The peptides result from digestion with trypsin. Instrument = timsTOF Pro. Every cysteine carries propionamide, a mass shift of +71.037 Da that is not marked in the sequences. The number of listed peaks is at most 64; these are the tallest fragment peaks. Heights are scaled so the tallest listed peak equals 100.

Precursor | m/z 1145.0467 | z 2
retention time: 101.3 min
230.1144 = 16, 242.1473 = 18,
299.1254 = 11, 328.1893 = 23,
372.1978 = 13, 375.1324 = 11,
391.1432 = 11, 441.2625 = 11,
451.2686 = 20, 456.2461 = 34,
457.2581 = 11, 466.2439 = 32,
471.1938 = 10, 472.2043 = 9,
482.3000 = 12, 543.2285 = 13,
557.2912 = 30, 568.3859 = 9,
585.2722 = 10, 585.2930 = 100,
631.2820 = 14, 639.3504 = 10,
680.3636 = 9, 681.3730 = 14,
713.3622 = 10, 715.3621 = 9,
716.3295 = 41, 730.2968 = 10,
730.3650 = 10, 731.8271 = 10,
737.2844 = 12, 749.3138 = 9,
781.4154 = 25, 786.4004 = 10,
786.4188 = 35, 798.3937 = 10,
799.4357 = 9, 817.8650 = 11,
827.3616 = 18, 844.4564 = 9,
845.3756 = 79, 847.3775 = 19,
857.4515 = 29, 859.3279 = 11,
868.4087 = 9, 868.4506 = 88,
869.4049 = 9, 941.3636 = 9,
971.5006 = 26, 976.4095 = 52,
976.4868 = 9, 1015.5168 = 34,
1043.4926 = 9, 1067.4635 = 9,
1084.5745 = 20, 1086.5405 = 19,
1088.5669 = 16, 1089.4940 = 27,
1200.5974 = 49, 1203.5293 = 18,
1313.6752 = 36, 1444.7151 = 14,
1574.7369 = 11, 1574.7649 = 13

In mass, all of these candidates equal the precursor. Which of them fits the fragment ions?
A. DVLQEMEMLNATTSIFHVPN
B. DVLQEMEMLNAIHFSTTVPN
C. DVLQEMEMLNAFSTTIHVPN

DVLQEMEMLNAFSTTIHVPN, choice C. Totals of matched b and y ions: 15 for A, 14 for B and 18 for C.

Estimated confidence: 99%
Labelled peaks:
585.2930  b5+
868.4506  y8+
845.3756  b7+
976.4095  b8+
1200.5974  y11+
716.3295  b6+
1313.6752  y12+
456.2461  b4+
1015.5168  y9+
466.2439  y4+
557.2912  a5+
1089.4940  b9+
781.4154  y7+
328.1893  b3+
451.2686  int(TIHV)
1086.5405  y10+
827.3616  b7-H2O+
242.1473  int(LQ)
1203.5293  b10+
230.1144  y2+
1444.7151  y13+
680.3636  y6+